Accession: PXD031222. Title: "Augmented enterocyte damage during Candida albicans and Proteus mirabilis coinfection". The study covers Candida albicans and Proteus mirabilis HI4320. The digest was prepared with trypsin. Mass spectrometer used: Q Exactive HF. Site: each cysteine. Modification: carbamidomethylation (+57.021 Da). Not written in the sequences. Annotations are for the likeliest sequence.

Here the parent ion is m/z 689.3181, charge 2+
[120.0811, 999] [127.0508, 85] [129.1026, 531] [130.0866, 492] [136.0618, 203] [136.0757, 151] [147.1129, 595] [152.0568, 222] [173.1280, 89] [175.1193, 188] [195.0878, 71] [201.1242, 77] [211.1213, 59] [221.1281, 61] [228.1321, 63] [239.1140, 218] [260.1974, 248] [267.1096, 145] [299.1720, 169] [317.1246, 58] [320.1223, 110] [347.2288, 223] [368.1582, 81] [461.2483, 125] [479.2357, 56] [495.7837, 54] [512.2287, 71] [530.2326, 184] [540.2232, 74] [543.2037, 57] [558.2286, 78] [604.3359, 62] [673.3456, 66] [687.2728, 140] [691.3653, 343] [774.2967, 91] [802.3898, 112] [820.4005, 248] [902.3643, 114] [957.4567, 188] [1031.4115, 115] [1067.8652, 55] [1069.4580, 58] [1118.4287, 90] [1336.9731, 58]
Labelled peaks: y1 147.1129, y2 260.1974, y3 347.2288, y6 604.3359, y7 691.3653, y8 820.4005, y9 957.4567, y9++ 479.2357, b3 320.1223, b5 558.2286, b6 687.2728, b7 774.2967, b9 902.3643, b10 1031.4115, b11 1118.4287, y1-H2O 129.1026, y1-NH3 130.0866, y7-H2O 673.3456, y8-H2O 802.3898, b5-H2O 540.2232, a5 530.2326, internal SL-CO 173.1280, internal SL 201.1242, internal TH 239.1140, internal HE 267.1096, internal THE 368.1582, immonium F 120.0811
Suggested sequence: GDFTHESGAESLK, confident, 99%
Theoretical neutral mass: 1376.6208 Da; Matched intensity: 76%; Protein: LacI-family transcriptional regulator (cytR, B4F174)